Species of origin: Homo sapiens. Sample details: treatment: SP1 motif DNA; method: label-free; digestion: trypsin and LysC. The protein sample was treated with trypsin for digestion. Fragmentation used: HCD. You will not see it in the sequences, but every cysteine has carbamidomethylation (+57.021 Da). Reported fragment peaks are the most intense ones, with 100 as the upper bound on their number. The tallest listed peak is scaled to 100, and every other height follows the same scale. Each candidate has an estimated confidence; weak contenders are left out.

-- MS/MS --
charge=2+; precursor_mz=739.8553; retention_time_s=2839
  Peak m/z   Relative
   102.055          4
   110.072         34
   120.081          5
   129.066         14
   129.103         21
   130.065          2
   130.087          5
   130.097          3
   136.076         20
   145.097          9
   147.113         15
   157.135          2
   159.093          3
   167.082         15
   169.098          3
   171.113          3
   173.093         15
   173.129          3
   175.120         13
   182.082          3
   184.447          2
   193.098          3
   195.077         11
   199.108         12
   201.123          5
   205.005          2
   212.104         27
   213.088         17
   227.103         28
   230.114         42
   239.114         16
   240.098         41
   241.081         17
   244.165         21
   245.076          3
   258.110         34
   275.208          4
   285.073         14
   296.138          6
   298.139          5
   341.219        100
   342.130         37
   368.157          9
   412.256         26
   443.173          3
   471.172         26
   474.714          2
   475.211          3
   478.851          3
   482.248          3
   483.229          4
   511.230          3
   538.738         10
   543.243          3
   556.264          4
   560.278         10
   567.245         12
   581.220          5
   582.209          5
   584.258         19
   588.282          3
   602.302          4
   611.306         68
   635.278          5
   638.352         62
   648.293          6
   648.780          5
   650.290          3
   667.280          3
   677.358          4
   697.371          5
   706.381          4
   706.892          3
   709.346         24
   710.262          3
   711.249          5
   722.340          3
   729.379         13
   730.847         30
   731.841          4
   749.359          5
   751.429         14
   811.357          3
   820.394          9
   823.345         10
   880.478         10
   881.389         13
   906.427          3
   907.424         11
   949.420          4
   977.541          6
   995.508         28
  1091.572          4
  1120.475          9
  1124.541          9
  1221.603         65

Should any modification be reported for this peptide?
No, nothing to report.

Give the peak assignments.
147.113 (y1 +K) | 244.165 (y2 +P) | 341.219 (y3 +P) | 412.256 (y4 +A) | 638.352 (y6 +PE) | 751.429 (y7 +L) | 880.478 (y8 +E) | 995.508 (y9 +D) | 1124.541 (y10 +E) | 1221.603 (y11 +P) | 611.306 (y11^2) | 258.110 (b2 +QE) | 129.103 (y1-H2O) | 130.087 (y1-NH3) | 602.302 (y11-H2O^2) | 240.098 (b2-H2O) | 241.081 (b2-NH3) | 581.220 (b5-H2O) | 582.209 (b5-NH3) | 710.262 (b6-H2O) | 711.249 (b6-NH3) | 823.345 (b7-H2O) | 1120.475 (b10-H2O) | 230.114 (a2) | 730.847 (precursor-H2O^2) | 169.098 (internal AP) | 199.108 (internal EP-CO) | 227.103 (internal EP) | 245.076 (internal ED) | 298.139 (internal PEA) | 342.130 (internal PED) | 471.172 (internal EPED) | 584.258 (internal PEDEL) | 102.055 (immonium E)

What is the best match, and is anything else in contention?
QEPEDELPEAPPK
Match confidence: 99%

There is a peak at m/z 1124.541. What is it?
The signal at m/z 1124.541 is annotated y10: the last 10 residues (EDELPEAPPK), charge 1+.

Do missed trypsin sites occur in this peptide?
No, none.